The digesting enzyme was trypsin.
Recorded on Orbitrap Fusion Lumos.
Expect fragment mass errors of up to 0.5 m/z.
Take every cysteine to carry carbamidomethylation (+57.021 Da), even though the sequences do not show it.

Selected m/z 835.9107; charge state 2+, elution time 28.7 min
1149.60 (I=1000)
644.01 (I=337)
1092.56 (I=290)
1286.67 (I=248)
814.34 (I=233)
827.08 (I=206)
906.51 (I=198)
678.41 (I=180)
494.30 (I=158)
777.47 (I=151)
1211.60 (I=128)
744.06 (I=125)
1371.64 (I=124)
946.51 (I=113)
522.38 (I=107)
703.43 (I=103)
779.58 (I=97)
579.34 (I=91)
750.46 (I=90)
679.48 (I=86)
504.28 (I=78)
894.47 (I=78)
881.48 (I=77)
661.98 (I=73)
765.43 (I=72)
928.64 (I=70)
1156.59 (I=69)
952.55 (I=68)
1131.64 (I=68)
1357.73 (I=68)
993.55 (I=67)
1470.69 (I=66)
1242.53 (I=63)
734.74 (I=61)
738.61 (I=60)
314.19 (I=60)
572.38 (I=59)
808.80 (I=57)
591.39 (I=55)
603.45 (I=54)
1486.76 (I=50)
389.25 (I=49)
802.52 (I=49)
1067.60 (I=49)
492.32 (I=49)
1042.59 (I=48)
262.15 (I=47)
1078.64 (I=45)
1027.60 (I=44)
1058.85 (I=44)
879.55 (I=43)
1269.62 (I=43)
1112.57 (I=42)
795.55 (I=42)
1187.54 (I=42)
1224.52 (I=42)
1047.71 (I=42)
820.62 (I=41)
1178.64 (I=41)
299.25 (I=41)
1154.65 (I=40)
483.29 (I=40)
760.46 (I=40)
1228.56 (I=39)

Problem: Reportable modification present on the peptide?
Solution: None.

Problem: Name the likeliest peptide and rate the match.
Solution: IAEAHGWEVSVTESR
Reliability: high, 99%

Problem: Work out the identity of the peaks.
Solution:
262.15,y2 +SR
492.32,y4 +TE
591.39,y5 +V
678.41,y6 +S
777.47,y7 +V
389.25,y7++
906.51,y8 +E
1092.56,y9 +W
1149.60,y10 +G
1286.67,y11 +H
644.01,y11++
1357.73,y12 +A
1486.76,y13 +E
744.06,y13++
779.58,y14++ +A
314.19,b3 +IAE
522.38,b5 +AH
579.34,b6 +G
765.43,b7 +W
894.47,b8 +E
993.55,b9 +V
760.46,y7-NH3
1131.64,y10-H2O
1269.62,y11-NH3
504.28,b5-H2O
494.30,a5
827.08,precursor-H2O++
679.48,y6 isotope